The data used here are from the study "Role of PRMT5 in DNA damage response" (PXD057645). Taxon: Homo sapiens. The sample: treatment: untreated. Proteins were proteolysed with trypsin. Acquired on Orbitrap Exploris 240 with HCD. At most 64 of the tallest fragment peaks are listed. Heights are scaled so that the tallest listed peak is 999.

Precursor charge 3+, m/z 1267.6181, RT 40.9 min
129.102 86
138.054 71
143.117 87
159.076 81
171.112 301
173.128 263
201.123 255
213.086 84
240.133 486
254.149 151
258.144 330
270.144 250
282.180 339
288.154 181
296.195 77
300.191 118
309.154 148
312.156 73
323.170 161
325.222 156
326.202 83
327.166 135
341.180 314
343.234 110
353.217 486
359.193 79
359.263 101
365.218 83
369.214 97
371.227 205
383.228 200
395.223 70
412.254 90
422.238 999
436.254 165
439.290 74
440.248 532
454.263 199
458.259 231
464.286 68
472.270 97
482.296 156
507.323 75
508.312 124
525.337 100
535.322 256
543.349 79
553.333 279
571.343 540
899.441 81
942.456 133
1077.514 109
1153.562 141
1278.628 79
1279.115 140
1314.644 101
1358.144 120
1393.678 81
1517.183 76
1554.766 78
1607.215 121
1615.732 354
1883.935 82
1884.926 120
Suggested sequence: VASISLPTSC(cam)ASAGTQC(cam)LISGWGNTKSSGTSYPDVLK (90%)
Modifications: carbamidomethylation on C10 and carbamidomethylation on C17
Molecular formula: C162H262N44O57S2
Precursor mass error: -1.9 ppm
Cleavages seen: 9 of 36
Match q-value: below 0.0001
Protein match: Serine protease 1 (PRSS1, P00760)
Precursor neutral mass: 3799.832 Da
Order not fixed by the main ion series: V1-A2, P7-A13, G14-I19, S20-K26, S27-D34, V35-K37
Interpreted peaks:
129.102 86 y1-H2O
138.054 71 ?
143.117 87 a2
159.076 81 ?
171.112 301 b2
173.128 263 ?
201.123 255 ?
213.086 84 ?
240.133 486 b3-H2O
254.149 151 ?
258.144 330 b3
270.144 250 int. SIS-H2O
282.180 339 ?
288.154 181 int. SIS
296.195 77 ?
300.191 118 ?
309.154 148 ?
312.156 73 int. PDV
323.170 161 ?
325.222 156 ?
326.202 83 ?
327.166 135 ?
341.180 314 ?
343.234 110 a4
353.217 486 b4-H2O
359.193 79 y6-NH3²⁺
359.263 101 y3
365.218 83 ?
369.214 97 ?
371.227 205 b4
383.228 200 ?
395.223 70 ?
412.254 90 ?
422.238 999 ?
436.254 165 ?
439.290 74 ?
440.248 532 b5-H2O
454.263 199 ?
458.259 231 b5
464.286 68 ?
472.270 97 ?
482.296 156 ?
507.323 75 ?
508.312 124 ?
525.337 100 ?
535.322 256 ?
543.349 79 a6
553.333 279 b6-H2O
571.343 540 b6
899.441 81 ?
942.456 133 y18²⁺
1077.514 109 ?
1153.562 141 y11
1278.628 79 y24²⁺
1279.115 140 ?
1314.644 101 ?
1358.144 120 ?
1393.678 81 ?
1517.183 76 ?
1554.766 78 ?
1607.215 121 ?
1615.732 354 ?
1883.935 82 ?
1884.926 120 ?